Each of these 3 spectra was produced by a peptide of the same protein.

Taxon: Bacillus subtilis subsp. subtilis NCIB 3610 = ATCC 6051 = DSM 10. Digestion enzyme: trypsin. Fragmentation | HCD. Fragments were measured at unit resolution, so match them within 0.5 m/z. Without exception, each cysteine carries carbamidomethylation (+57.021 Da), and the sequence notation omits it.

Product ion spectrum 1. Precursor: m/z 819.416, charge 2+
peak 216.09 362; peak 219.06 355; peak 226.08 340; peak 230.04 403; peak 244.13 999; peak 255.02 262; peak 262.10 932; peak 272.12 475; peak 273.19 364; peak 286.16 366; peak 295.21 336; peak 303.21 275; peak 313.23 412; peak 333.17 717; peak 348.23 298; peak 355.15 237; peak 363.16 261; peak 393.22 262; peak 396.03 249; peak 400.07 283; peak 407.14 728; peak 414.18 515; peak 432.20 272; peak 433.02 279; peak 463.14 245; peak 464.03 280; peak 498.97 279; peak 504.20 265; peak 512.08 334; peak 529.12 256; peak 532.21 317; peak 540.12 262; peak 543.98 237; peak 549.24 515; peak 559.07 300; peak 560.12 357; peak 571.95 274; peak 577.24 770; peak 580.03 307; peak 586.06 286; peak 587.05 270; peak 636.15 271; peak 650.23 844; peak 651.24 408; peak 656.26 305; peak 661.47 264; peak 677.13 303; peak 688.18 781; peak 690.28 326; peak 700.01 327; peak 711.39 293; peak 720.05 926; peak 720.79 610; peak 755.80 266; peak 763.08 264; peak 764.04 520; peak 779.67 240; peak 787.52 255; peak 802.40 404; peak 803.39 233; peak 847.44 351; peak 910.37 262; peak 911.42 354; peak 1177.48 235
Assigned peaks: 262.10 [y2 +DK], 333.17 [y3 +A], 432.20 [y4 +V], 650.23 [y6 +AM[Oxidation]], 910.37 [y8 +FI], 720.05 [y13^2+], 512.08 [b5], 651.24 [y6 isotope]
Top candidate: AKPTNSEFIAM[Oxidation]VADK, 0.99

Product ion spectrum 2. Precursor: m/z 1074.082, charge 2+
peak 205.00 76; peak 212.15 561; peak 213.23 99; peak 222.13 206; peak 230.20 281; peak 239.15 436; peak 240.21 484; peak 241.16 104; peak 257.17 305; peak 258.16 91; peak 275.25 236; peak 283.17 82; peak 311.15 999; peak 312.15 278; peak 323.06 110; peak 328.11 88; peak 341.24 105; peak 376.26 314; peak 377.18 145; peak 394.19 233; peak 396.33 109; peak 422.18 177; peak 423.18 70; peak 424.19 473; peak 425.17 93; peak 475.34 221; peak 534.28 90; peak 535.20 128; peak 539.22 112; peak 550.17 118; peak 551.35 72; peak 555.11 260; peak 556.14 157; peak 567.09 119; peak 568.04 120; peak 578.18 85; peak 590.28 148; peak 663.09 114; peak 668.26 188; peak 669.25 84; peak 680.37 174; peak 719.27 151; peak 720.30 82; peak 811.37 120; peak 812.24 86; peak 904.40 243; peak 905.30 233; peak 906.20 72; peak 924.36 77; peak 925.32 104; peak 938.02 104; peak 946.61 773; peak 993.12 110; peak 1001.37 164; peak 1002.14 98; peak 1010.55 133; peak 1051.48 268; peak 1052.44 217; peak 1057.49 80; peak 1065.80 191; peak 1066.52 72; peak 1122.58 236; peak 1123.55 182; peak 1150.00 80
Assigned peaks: 275.25 [y2 +KK], 376.26 [y3 +T], 475.34 [y4 +V], 590.28 [y5 +D], 719.27 [y6 +E], 904.40 [y8 +GQ], 1051.48 [y9 +F], 1122.58 [y10 +A], 257.17 [b2 +KQ], 680.37 [b6], 811.37 [b7 +M], 924.36 [b8 +L], 239.15 [b2-H2O], 240.21 [b2-NH3], 720.30 [y6 isotope], 1052.44 [y9 isotope], 1123.55 [y10 isotope]
Top candidate: KQPNVIMLTAFGQEDVTKK, 0.99

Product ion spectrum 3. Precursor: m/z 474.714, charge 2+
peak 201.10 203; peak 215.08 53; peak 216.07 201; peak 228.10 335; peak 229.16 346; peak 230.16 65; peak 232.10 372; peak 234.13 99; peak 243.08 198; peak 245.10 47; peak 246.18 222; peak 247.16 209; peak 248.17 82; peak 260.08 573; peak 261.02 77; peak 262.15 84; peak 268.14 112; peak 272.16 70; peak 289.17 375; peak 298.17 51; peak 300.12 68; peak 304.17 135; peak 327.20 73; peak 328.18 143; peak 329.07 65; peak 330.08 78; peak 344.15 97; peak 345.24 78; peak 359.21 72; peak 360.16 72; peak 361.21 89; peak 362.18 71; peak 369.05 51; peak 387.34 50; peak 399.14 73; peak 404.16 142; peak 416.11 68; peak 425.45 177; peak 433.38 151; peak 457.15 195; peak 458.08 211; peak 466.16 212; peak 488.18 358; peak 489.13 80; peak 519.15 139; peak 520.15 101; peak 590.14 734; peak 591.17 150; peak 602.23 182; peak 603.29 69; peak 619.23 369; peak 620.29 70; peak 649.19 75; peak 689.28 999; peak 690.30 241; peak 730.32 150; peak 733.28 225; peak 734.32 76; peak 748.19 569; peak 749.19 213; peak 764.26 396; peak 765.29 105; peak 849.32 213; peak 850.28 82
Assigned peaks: 289.17 [y2 +NR], 404.16 [y3 +D], 519.15 [y4 +D], 590.14 [y5 +A], 689.28 [y6 +V], 849.32 [y7 +C], 425.45 [y7^2+], 260.08 [b2 +VC], 359.21 [b3 +V], 272.16 [y2-NH3], 232.10 [a2], 591.17 [y5 isotope], 690.30 [y6 isotope], 850.28 [y7 isotope]
Top candidate: VCVADDNR, 0.99

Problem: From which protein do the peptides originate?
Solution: Stage 0 sporulation protein A (spo0A, P06534).

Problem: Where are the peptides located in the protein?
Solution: VCVADDNR (6-13), KQPNVIMLTAFGQEDVTKK (78-96), AKPTNSEFIAMVADK (245-259).

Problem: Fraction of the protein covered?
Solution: 42 of 267 residues (16%).